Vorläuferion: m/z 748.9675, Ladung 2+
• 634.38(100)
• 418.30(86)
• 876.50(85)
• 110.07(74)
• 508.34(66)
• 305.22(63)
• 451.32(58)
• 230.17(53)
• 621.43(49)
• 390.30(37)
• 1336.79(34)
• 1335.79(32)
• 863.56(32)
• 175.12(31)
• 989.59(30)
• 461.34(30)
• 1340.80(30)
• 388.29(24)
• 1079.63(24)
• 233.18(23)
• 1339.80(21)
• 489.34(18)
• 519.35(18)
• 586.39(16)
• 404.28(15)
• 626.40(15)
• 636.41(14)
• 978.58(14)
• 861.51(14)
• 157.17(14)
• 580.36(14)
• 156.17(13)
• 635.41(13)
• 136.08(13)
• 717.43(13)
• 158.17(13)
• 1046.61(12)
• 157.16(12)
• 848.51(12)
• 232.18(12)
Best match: [+304.2071]-LTDLELGK[+304.2071]
Match probability: 99%
PTMs: a TMTpro tag on the N-terminus and a TMTpro tag on K8 | Formula: C55[13C]14H119N11[15N]4O20 | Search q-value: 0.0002 | Protein match: Vacuolar protein sorting-associated protein 54 (Vps54, Q5SPW0) | Position in protein: 587-594 | Taxon: Mus musculus | Neutral mass: 1495.920 Da
Labelled peaks: b3 (634.38), b1 (418.30), b5 (876.50), y2 (508.34), cleaved tag (305.22), y1 (451.32), y3 (621.43), a1 (390.30), y5 (863.56), b6 (989.59), y7 (1079.63), b2 (519.35), y6 (978.58), b7 (1046.61), a5 (848.51)

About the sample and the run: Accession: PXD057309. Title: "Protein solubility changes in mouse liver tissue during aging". The sample was obtained from Mus musculus. The study examines how protein solubility changes in mouse liver with age, profiling soluble and insoluble (insolubilome) protein fractions. Liver tissue fractions from mice of different ages were TMT 18-plex labelled, pooled and fractionated, so each run holds all conditions. The sample: run type: fraction series; material: liver; fraction: 48. For digestion, trypsin was used. The instrument was Orbitrap Exploris 480, and the fragmentation method was HCD.